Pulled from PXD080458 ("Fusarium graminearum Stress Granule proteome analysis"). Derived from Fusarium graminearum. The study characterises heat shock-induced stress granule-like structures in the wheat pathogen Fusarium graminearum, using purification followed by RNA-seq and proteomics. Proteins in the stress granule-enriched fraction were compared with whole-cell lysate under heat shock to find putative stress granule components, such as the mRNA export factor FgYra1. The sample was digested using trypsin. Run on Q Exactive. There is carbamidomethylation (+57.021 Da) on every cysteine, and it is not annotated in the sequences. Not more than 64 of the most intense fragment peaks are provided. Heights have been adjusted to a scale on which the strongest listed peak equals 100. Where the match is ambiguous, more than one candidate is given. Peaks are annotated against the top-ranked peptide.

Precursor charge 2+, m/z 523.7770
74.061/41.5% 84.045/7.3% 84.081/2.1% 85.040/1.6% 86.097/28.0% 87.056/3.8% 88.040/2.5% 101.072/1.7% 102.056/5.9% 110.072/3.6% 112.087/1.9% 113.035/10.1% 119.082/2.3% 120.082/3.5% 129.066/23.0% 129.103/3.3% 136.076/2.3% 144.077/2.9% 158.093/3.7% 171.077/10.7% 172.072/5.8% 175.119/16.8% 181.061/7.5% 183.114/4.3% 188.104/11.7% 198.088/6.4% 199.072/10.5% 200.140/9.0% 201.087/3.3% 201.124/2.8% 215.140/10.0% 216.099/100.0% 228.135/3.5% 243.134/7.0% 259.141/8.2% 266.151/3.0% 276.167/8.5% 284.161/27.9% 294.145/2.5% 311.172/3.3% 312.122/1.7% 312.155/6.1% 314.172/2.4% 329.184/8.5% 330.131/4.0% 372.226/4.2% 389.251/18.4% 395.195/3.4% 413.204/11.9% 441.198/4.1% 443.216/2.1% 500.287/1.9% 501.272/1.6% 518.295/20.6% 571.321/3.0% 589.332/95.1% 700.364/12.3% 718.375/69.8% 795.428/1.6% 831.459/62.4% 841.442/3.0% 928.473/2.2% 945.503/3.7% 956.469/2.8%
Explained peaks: y1 +R = 175.119 | y2 +T = 276.167 | y3 +L = 389.251 | y4 +E = 518.295 | y5 +A = 589.332 | y6 +E = 718.375 | y7 +L = 831.459 | y8 +N = 945.503 | b2 +TN = 216.099 | b3 +L = 329.184 | y1-NH3 = 158.093 | y2-NH3 = 259.141 | y3-NH3 = 372.226 | y4-H2O = 500.287 | y4-NH3 = 501.272 | y5-H2O = 571.321 | y6-H2O = 700.364 | y8-NH3 = 928.473 | b2-H2O = 198.088 | b2-NH3 = 199.072 | b3-H2O = 311.172 | b3-NH3 = 312.155 | b4-NH3 = 441.198 | a1 = 74.061 | a2 = 188.104 | NL-CO internal = 200.140 | EA internal = 201.087 | LT internal = 215.140 | NL internal = 228.135 | LE internal = 243.134 | EAE-H2O internal = 312.122 | LEA internal = 314.172 | EAE internal = 330.131 | LEAE internal = 443.216 | Imm-E-H2O = 84.045 | Imm-L/I = 86.097 | Imm-N = 87.056 | Imm-E = 102.056 | Imm-R-NH3 = 112.087
Call: TNLEAELTR
Reliability: confident
Competing matches: none close
PTMs: none
Formula: C43H75N13O17
Calculated mass: 1045.5404 Da
Mass error: -0.9 ppm
Cleavages seen: 8 of 8
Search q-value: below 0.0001
Order taken from the database: none